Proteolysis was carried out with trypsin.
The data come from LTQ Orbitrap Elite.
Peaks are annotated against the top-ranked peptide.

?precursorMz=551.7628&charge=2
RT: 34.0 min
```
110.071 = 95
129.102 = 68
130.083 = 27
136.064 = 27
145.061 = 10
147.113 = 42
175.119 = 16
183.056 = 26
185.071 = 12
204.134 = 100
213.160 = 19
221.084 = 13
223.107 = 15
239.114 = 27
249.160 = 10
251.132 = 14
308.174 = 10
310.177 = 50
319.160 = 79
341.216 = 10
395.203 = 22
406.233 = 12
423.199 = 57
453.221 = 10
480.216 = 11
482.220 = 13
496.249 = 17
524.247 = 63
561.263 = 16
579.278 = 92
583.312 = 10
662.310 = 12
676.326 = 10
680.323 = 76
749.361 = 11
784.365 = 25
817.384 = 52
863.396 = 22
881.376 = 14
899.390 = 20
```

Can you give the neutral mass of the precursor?
(m/z − 1.00728) × 2 = 1101.511 Da.

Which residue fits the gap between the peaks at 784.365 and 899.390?
Difference 115.025, in line with asparagine (N) with deamidation (residue mass 115.027).

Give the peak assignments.
147.113 is y1+ | 204.134 is y2+ | 319.160 is y3+ | 482.220 is y4+ | 579.278 is y5+ | 680.323 is y6+ | 817.384 is y7+ | 423.199 is b4+ | 524.247 is b5+ | 784.365 is b7+ | 899.390 is b8+ | 129.102 is y1-H2O+ | 662.310 is y6-H2O+ | 881.376 is b8-H2O+ | 145.061 is a2+ | 395.203 is a4+ | 496.249 is a5+ | 239.114 is internal-HT | 308.174 is internal-GIH | 110.071 is imm H

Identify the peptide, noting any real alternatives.
DGIHTPYN(deam)GK
Conf.: 99%
Not ruled out: nothing close

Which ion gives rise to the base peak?
What appears at m/z 204.134 is y2+, namely the last 2 residues (GK), charge 1+.

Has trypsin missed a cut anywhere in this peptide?
There are none.

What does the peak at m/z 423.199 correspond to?
m/z 423.199 is identified as b4+, representing the first 4 residues (DGIH), charge 1+.